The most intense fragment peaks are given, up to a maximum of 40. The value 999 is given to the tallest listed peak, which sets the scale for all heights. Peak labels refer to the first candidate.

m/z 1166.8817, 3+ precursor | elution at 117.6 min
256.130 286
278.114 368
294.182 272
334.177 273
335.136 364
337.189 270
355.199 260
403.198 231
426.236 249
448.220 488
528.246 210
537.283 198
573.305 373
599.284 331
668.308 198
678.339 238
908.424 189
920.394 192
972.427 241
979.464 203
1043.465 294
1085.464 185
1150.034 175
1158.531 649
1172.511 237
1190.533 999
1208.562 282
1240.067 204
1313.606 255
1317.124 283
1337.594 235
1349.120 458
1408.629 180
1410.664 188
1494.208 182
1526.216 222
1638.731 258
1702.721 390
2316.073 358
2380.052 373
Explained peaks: 256.130 = int(PAS); 278.114 = int(YN); 294.182 = y_2; 334.177 = b_3; 335.136 = int(GYN); 355.199 = int(PASV); 426.236 = int(PASVA); 448.220 = b_4; 528.246 = b_5-NH3; 537.283 = y_4; 573.305 = int(PASVAF); 599.284 = b_6-NH3; 678.339 = int(PISGWH); 908.424 = y_8-CH4SO; 920.394 = y_16++; 972.427 = y_8; 979.464 = y_9-CH4SO; 1043.465 = y_9; 1085.464 = y_19++; 1158.531 = y_21-CH4SO++; 1172.511 = y_10; 1190.533 = y_21++; 1240.067 = y_22++; 1313.606 = y_23++; 1317.124 = y_24-CH4SO++; 1349.120 = y_24++; 1494.208 = y_28-CH4SO++; 1526.216 = y_28++; 1638.731 = y_15-CH4SO; 1702.721 = y_15; 2380.052 = y_21
Assignment: IGYNPASVAFVPISGWHGDNMLEASSNM(ox)GWFK
How sure: 0.90
Chemical formula: C159H228N40O46S2; Error: +1.7 ppm; Explained intensity: 82%; Residues the ladder does not order: I1-Y3, P5-V8, P12-I13, S14-W16, G18-L22, S25-M28, G29-W30, F31-K32

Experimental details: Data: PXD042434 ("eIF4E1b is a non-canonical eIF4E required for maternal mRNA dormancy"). Origin (species): Danio rerio. The digesting enzyme was trypsin. Fragmentation technique: HCD.